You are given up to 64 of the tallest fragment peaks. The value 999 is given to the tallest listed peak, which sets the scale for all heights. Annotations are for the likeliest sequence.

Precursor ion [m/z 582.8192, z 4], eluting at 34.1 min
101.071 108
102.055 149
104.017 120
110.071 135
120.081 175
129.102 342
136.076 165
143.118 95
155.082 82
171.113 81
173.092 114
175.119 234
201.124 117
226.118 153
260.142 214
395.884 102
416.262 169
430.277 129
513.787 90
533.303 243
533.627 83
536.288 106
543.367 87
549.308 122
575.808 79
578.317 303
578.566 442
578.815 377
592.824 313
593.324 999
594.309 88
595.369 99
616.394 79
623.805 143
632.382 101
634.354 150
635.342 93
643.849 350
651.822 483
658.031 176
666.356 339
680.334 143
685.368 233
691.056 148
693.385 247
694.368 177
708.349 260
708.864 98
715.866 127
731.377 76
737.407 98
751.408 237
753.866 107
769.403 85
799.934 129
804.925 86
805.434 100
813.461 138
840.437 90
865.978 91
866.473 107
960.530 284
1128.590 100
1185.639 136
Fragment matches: y1 +R at 175.119; y4 +ETK at 533.303; y5 +V at 632.382; y13++ at 737.407; y15++ +EK at 865.978; y17+++ +GI at 634.354; y18+++ +A at 658.031; y19+++ +V at 691.056; y12-NH3++ at 685.368; b14-NH3++ at 769.403; b15-NH3++ at 804.925; b16-NH3++ at 840.437; a1 at 101.071; precursor-H2O++++ at 578.317; precursor-NH3++++ at 578.566; imm E at 102.055; precursor-NH3++++ 13C at 578.815; y15++ 13C at 866.473
Likeliest peptide: QEVAGIEKSIRDVEAAVETKR
Conf.: 90%
Not ruled out: none
Modifications: none
Molecular formula: C98H170N30O35
Calculated monoisotopic mass: 2327.2445 Da
Intensity explained: 28%
Cleavages seen: 8 of 20
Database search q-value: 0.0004
Observed mass: 2327.248 Da

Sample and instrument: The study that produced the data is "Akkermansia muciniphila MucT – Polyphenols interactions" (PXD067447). Species sampled: Akkermansia muciniphila ATCC BAA-835. Recorded for this sample: strain: MucT (ATCC BAA-835); material: cells; medium: basal medium; treatment: vehicle control; time: 21 h. Proteins were subjected to digestion with trypsin. For these measurements the instrument was Orbitrap Exploris 480 and fragmentation was done by HCD.